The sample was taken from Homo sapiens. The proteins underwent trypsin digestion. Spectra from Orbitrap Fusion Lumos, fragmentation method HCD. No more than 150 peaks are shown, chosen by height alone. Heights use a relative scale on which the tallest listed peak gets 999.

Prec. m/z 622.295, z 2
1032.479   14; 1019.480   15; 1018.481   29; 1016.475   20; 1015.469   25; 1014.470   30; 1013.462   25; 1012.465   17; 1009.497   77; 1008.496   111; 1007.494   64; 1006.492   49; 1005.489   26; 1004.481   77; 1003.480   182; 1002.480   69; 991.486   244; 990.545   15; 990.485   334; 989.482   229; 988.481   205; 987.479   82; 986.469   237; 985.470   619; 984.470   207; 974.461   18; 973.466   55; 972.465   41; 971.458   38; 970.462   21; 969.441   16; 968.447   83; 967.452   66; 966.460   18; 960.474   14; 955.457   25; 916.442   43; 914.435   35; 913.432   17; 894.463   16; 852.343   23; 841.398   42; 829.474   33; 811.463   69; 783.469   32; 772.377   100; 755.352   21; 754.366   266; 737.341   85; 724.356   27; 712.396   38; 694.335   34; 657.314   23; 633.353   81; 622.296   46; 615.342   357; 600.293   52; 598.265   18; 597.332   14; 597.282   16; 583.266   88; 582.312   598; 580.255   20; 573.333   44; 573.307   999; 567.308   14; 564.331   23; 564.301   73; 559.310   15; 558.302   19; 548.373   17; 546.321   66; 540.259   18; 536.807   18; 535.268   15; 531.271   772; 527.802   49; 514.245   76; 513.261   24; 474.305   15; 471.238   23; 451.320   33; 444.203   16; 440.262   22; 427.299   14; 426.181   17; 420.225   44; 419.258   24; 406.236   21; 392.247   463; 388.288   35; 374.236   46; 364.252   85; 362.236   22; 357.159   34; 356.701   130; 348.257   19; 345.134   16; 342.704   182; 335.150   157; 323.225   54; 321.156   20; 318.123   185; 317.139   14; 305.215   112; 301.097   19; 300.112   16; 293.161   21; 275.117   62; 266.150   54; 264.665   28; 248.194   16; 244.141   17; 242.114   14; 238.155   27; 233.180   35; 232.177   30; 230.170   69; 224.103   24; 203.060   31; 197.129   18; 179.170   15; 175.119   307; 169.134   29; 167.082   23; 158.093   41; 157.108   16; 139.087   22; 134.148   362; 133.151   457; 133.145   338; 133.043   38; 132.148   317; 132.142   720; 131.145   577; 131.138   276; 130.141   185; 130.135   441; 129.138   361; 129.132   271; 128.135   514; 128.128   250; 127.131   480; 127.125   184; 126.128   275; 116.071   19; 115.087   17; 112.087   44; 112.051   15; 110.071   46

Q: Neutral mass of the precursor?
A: Result 1242.575 Da; calc: (m/z − 1.00728) × 2.

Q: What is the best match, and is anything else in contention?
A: (tmtpro)-SPGS(ph)PVC(cam)R
Assignment confidence: very strong, 99%

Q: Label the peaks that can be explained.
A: [(112.087, "R-NH3 immonium"), (126.128, "tag reporter"), (127.125, "tag reporter"), (127.131, "tag reporter"), (128.128, "tag reporter"), (128.135, "tag reporter"), (129.132, "tag reporter"), (129.138, "tag reporter"), (130.135, "tag reporter"), (130.141, "tag reporter"), (131.138, "tag reporter"), (131.145, "tag reporter"), (132.142, "tag reporter"), (132.148, "tag reporter"), (133.043, "C(cam) immonium"), (133.145, "tag reporter"), (133.151, "tag reporter"), (134.148, "tag reporter"), (157.108, "y1-H2O"), (158.093, "y1-NH3"), (169.134, "int PV-CO"), (175.119, "y1"), (197.129, "int PV"), (305.215, "tag ion"), (317.139, "y2-H2O"), (318.123, "y2-NH3"), (335.150, "y2"), (357.159, "int PVC(cam)"), (364.252, "a1"), (392.247, "b1"), (513.261, "y4-H2O"), (514.245, "y4-NH3"), (531.271, "y4"), (546.321, "b3"), (573.307, "prec-H3PO4++"), (600.293, "y5-H3PO4"), (615.342, "b4-H3PO4"), (622.296, "prec++"), (657.314, "y6-H3PO4"), (712.396, "b5-H3PO4"), (754.366, "y7-H3PO4"), (811.463, "b6-H3PO4"), (852.343, "y7")]